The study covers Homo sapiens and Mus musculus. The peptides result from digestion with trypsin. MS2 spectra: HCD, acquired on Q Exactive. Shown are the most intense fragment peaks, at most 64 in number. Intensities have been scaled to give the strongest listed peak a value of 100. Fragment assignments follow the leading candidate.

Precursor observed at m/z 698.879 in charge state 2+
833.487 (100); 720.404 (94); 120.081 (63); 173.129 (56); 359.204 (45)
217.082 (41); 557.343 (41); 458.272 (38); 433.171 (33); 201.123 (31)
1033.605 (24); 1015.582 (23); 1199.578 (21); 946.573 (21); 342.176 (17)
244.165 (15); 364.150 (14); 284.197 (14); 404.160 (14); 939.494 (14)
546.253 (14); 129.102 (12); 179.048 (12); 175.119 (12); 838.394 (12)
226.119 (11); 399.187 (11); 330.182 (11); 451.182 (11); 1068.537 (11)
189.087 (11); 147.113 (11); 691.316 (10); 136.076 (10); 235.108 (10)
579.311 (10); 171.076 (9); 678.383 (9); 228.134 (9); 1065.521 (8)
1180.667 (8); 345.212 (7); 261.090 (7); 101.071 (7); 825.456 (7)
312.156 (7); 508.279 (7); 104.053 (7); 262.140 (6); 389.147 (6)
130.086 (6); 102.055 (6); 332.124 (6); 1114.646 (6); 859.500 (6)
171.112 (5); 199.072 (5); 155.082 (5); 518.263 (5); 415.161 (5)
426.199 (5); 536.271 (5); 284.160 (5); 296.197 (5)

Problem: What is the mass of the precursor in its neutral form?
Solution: Multiplying (m/z − 1.00728) by 2 gives a neutral mass of 1395.743 Da.

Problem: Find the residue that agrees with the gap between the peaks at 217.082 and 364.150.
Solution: Gap: 147.068 | Match: phenylalanine (F) | Residue mass: 147.068

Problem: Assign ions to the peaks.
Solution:
* 175.12 = y1 +R
* 359.20 = y3 +PS
* 458.27 = y4 +V
* 557.34 = y5 +V
* 720.40 = y6 +Y
* 833.49 = y7 +L
* 946.57 = y8 +I
* 1033.61 = y9 +S
* 1180.67 = y10 +F
* 217.08 = b2 +TD
* 364.15 = b3 +F
* 451.18 = b4 +S
* 342.18 = y3-NH3
* 199.07 = b2-H2O
* 433.17 = b4-H2O
* 546.25 = b5-H2O
* 189.09 = a2
* 173.13 = SI-CO internal
* 201.12 = SI internal
* 235.11 = FS internal
* 284.16 = VPS internal
* 296.20 = VVP internal
* 120.08 = imm(F)
* 136.08 = imm(Y)

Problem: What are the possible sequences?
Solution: TDFSILYVVPSR
Match probability: 0.99